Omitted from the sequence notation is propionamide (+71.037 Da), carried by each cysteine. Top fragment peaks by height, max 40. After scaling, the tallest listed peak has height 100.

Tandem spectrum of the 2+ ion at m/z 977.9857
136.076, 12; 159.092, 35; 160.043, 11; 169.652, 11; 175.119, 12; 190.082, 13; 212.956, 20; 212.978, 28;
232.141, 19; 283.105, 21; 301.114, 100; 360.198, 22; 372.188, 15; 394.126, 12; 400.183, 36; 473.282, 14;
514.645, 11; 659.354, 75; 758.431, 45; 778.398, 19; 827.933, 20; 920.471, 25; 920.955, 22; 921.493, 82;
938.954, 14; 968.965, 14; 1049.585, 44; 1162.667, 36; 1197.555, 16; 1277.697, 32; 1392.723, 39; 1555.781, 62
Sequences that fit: {"DGQVYDDLKYVWLQGR": 0.99}
Modifications: none
Theoretical neutral mass: 1953.9585 Da
Precursor error: -0.8 ppm
Bond coverage: 14 of 15
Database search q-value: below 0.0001
Protein: N-acylglucosamine 2-epimerase (RENBP, Q2KIS1)
Location: 45-60
Protein's organism: Bos taurus
Measured neutral mass: 1953.957 Da
Residues whose order the peaks leave open: G2-Q3
Assignments:
136.076, 12 [imm(Y)]; 159.092, 35 [imm(W)]; 160.043, 11 [none]; 169.652, 11 [none]; 175.119, 12 [y1]; 190.082, 13 [none]; 212.956, 20 [none]; 212.978, 28 [none];
232.141, 19 [y2]; 283.105, 21 [b3-H2O]; 301.114, 100 [b3]; 360.198, 22 [y3]; 372.188, 15 [a4]; 394.126, 12 [YDD internal]; 400.183, 36 [b4]; 473.282, 14 [y4];
514.645, 11 [none]; 659.354, 75 [y5]; 758.431, 45 [y6]; 778.398, 19 [y12 2+]; 827.933, 20 [y13 2+]; 920.471, 25 [y15 2+]; 920.955, 22 [none]; 921.493, 82 [y7];
938.954, 14 [none]; 968.965, 14 [none]; 1049.585, 44 [y8]; 1162.667, 36 [y9]; 1197.555, 16 [none]; 1277.697, 32 [y10]; 1392.723, 39 [y11]; 1555.781, 62 [y12]

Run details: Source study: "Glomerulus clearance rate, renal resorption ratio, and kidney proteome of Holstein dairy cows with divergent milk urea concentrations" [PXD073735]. The sample was taken from Bos taurus. Sample conditions: strain: German Holstein; material: kidney cortex and medulla; medium: total mixed ration, 15% crude protein. The protease here was trypsin. Run on Q Exactive HF.